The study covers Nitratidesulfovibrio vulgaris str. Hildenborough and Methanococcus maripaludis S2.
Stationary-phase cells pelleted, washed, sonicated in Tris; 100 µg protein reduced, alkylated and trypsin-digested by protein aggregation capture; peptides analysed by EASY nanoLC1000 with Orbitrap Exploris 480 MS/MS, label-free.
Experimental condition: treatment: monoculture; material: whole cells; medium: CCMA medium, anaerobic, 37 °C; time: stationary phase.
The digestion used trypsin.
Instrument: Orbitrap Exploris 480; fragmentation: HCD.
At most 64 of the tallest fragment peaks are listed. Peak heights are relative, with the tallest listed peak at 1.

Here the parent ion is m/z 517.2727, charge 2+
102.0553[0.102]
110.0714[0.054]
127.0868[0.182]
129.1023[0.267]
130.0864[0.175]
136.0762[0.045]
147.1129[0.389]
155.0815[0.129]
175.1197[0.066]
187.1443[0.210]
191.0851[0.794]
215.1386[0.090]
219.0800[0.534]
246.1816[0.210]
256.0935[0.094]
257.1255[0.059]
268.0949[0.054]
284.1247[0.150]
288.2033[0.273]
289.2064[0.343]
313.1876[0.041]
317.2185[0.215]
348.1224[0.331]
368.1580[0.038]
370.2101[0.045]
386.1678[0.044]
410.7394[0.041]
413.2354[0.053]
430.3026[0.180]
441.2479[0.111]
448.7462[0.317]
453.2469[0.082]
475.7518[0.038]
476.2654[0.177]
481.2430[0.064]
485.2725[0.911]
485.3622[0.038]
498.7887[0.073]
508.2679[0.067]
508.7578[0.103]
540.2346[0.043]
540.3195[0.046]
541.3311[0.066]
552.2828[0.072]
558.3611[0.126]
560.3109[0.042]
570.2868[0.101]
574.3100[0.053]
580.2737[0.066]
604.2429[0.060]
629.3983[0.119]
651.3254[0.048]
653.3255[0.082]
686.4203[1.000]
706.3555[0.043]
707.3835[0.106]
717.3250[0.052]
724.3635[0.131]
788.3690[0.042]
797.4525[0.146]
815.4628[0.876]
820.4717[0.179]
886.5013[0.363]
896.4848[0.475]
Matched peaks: 147.11 -> y1 +K, 246.18 -> y2 +V, 317.22 -> y3 +A, 430.30 -> y4 +L, 558.36 -> y5 +Q, 629.40 -> y6 +A, 686.42 -> y7 +G, 815.46 -> y8 +E, 886.50 -> y9 +A, 219.08 -> b2 +M(ox)A, 348.12 -> b3 +E, 604.24 -> b6 +GAQ, 717.33 -> b7 +L, 788.37 -> b8 +A, 129.10 -> y1-H2O, 130.09 -> y1-NH3, 541.33 -> y5-NH3, 797.45 -> y8-H2O, 155.08 -> b2-CH4SO, 284.12 -> b3-CH4SO, 653.33 -> b7-CH4SO, 724.36 -> b8-CH4SO, 191.09 -> a2, 485.27 -> precursor-CH4SO++, 508.27 -> precursor-H2O++, 508.76 -> precursor-NH3++, 257.13 -> int(GAQ), 313.19 -> int(AQL), 370.21 -> int(GAQL), 386.17 -> int(EGAQ), 102.06 -> E immonium
Leading candidate: M(ox)AEGAQLAVK
How sure: 0.99
Modified residues: oxidation on M1
Elemental formula: C43H76N12O15S
Share of listed intensity explained: 68%
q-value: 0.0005
From protein: 5,10-methylenetetrahydromethanopterin reductase (mer, Q6M159)
Organism: Methanococcus maripaludis
Precursor neutral mass: 1032.531 Da